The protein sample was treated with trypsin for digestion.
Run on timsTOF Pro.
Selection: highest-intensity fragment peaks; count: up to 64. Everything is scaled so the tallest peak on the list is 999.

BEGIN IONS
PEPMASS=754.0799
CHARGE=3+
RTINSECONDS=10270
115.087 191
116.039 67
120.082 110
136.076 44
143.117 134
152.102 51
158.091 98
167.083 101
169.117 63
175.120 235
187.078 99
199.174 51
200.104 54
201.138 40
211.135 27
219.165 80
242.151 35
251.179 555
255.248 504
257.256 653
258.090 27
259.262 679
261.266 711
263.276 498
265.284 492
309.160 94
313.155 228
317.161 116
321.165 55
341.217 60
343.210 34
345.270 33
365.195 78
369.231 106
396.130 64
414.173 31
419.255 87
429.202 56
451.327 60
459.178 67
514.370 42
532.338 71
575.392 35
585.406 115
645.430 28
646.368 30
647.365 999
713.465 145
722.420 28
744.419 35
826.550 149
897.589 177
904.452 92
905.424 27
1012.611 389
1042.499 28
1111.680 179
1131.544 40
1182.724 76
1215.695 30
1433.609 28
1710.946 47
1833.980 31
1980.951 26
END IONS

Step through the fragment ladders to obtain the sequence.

The precursor ion at m/z 754.0799 carries charge 3+, so its neutral mass is 2259.218 Da.

y series, C-terminal residue first, counted from water plus a proton (19.018):
y1 175.120: +156.102 = R
y ion 514.370: +339.250 = residues left unassigned
y ion 585.406: +71.036 = A
y ion 713.465: +128.059 = Q
y ion 826.550: +113.085 = L/I
y ion 897.589: +71.039 = A
y ion 1012.611: +115.022 = D
y ion 1111.680: +99.069 = V
y ion 1182.724: +71.044 = A
How far from the last y ion to MH+? 1077.50 = residues left unassigned

b ladder, read from the N-terminal end, beginning with a proton (1.007):
b1 419.255: +418.248 = N with the terminal +304.21
b2 532.338: +113.083 = L/I
b3 647.365: +115.027 = D
b4 744.419: +97.054 = P
b5 904.452: +160.033 = C(+57.02)

b 904.452 plus y 1182.724 differs from the neutral mass plus two protons by 174.06 = maybe S + S

That gives [+304.2071]-NLDPC[+57.0215][gap 174.06]AVDALQA[gap 339.250]R; these steps do not settle the rest. I and L are not distinguished.

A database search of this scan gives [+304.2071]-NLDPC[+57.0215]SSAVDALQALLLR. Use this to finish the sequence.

174.06: SS, 174.064 by calculation
339.250: LLL, 339.252 by calculation
The peptide's calculated mass is 2259.222 Da.

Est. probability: 0.99
Peak annotations: [(175.12, "y1"), (514.37, "y4"), (585.41, "y5"), (713.47, "y6"), (826.55, "y7"), (897.59, "y8"), (1012.61, "y9"), (1111.68, "y10"), (1182.72, "y11"), (419.26, "b1"), (532.34, "b2"), (647.37, "b3"), (744.42, "b4"), (904.45, "b5"), (158.09, "y1-NH3"), (1131.54, "b8-H2O")]